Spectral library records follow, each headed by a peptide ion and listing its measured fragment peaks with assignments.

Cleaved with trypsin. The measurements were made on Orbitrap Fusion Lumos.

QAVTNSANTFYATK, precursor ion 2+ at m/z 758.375
129.065,10;
129.102,46 (y1-H2O);
130.086,17 (y1-NH3);
136.075,31 (imm. Y);
138.055,10;
144.065,9;
147.113,52 (y1);
154.097,30;
155.081,58;
167.055,15;
172.108,75 (a2);
175.119,23;
182.092,72 (b2-H2O);
183.076,20 (b2-NH3);
200.102,100 (b2);
201.123,21 (internal VT);
202.083,17 (internal NS);
216.098,34 (internal TN);
225.043,10;
230.149,16 (y2-H2O);
236.138,14;
239.094,16;
248.160,55 (y2);
254.150,33;
281.160,17 (b3-H2O);
282.145,50 (b3-NH3);
285.122,16;
299.061,63;
299.172,64 (b3);
301.189,16 (y3-H2O);
310.178,13;
319.197,52 (y3);
344.975,12;
355.071,16;
356.157,14;
359.028,42;
364.199,11;
365.182,18;
383.190,23 (b4-NH3);
415.033,13;
435.205,12;
482.261,77 (y4);
510.861,25;
629.332,32 (y5);
652.795,16;
730.377,32 (y6);
740.336,21;
768.369,25 (b8-H2O);
812.713,15;
844.416,42 (y7);
845.401,16;
869.412,25 (b9-H2O);
915.459,39 (y8);
975.422,26;
1002.484,58 (y9);
1016.482,16 (b10-H2O);
1024.482,15;
1099.480,16;
1116.530,49 (y10);
1189.668,15;
1200.551,23 (y11-NH3);
1217.571,54 (y11);
1316.637,22 (y12);
1410.656,87
P(correct): 0.99

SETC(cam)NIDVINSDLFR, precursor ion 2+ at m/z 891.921
147.110,11;
163.425,4;
166.204,5;
171.113,10;
175.119,16 (y1);
178.270,13;
186.122,8;
189.085,6 (a2);
197.128,7;
199.109,5;
202.083,8 (internal NS);
214.120,8;
215.139,7;
217.082,24 (b2);
228.136,6 (internal NI);
233.165,12 (internal LF-CO);
242.147,6;
248.160,10;
261.159,13 (internal LF);
262.086,11 (internal TC(cam));
267.109,9;
275.082,9 (internal C(cam)N);
305.161,8 (y2-NH3);
311.148,6;
313.115,13;
322.188,7 (y2);
362.661,6;
375.202,13;
376.128,10 (internal TC(cam)N);
398.202,11;
412.182,6;
426.195,8;
435.270,26 (y3);
499.757,6;
521.284,12;
589.217,8;
734.349,7 (y6-NH3);
751.373,36 (y6);
851.436,13;
864.453,46 (y7);
963.518,55 (y8);
1061.514,11 (y9-NH3);
1078.545,100 (y9);
1098.501,10;
1191.633,27 (y10);
1305.663,27 (y11);
1610.684,11
P(correct): 0.99

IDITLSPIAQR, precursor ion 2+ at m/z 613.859
115.714,4;
120.080,8;
129.102,13;
130.087,5;
136.076,5;
169.135,8;
175.120,12 (y1);
178.270,8;
187.144,13 (internal IT-CO);
197.128,11 (internal IT-H2O);
201.123,15 (a2);
202.080,6;
215.139,10 (internal IT);
229.118,26 (b2);
236.839,6;
284.161,7 (y5-NH3 2+);
293.231,7;
312.154,14 (internal DIT-H2O);
312.541,7;
330.167,15 (internal DIT);
357.066,12;
424.828,9;
425.240,19 (b4-H2O);
449.313,7;
584.349,64 (y5);
671.380,100 (y6);
721.412,11;
784.465,79 (y7);
829.415,11;
885.512,100 (y8);
998.598,17 (y9);
1113.634,15 (y10)
P(correct): 0.99

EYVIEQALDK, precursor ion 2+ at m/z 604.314
120.080,11;
129.102,13 (y1-H2O);
130.086,6 (y1-NH3);
136.075,21 (imm. Y);
145.075,5;
147.112,15 (y1);
152.592,5;
159.078,7;
175.119,16;
183.113,8;
185.164,22;
197.130,7;
202.085,7;
215.136,9;
235.142,10;
247.107,36;
249.124,7;
262.140,19 (y2);
265.118,70 (a2);
275.100,13 (b2-H2O);
293.113,43 (b2);
311.133,11 (internal EQA-H2O);
329.146,7 (internal EQA);
346.175,14;
374.170,17 (b3-H2O);
375.225,19 (y3);
392.181,11 (b3);
442.228,15 (internal IEQA);
446.261,27 (y4);
557.294,17 (y5-NH3);
574.314,20 (y5);
595.299,11;
685.356,15 (y6-H2O);
691.339,9;
703.360,94 (y6);
704.944,10;
781.365,9;
816.443,100 (y7);
817.831,10;
915.507,50 (y8);
1207.579,84
P(correct): 0.99

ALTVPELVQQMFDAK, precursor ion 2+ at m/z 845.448
141.219,2;
146.094,2;
155.118,3;
157.133,22 (a2);
173.127,9;
174.741,2;
185.128,35 (b2);
197.129,5 (internal VP);
199.107,10 (internal PE-CO);
201.123,2 (y2-NH3);
207.113,3;
213.160,3 (internal LV);
215.137,4 (internal LT);
218.150,12 (y2);
227.102,27 (internal PE);
228.134,6 (internal VQ);
240.100,2;
240.171,3;
241.154,7;
242.150,3;
257.124,5 (internal QQ);
268.165,100 (b3-H2O);
286.176,38 (b3);
333.175,6 (y3);
338.132,4;
339.240,11;
340.187,30 (internal PEL);
356.192,7 (internal VQQ);
367.233,10 (b4-H2O);
371.139,6;
394.146,7 (internal MFD);
411.263,6 (internal LTVP);
439.255,16 (internal VPEL);
480.245,10 (y4);
505.172,4;
527.540,3;
566.238,4;
567.313,7 (internal PELVQ);
590.821,4;
611.288,11 (y5);
632.244,5;
633.228,4;
653.327,4 (y11 2+);
671.928,3;
695.373,11 (internal PELVQQ);
721.325,7 (y6-H2O);
722.317,6 (y6-NH3);
739.347,8 (y6);
826.414,8;
849.387,5 (y7-H2O);
850.370,16 (y7-NH3);
867.403,14 (y7);
966.475,15 (y8);
1079.548,16 (y9);
1088.506,12;
1208.598,8 (y10);
1288.609,7 (y11-NH3);
1305.652,80 (y11);
1404.741,4
P(correct): 0.99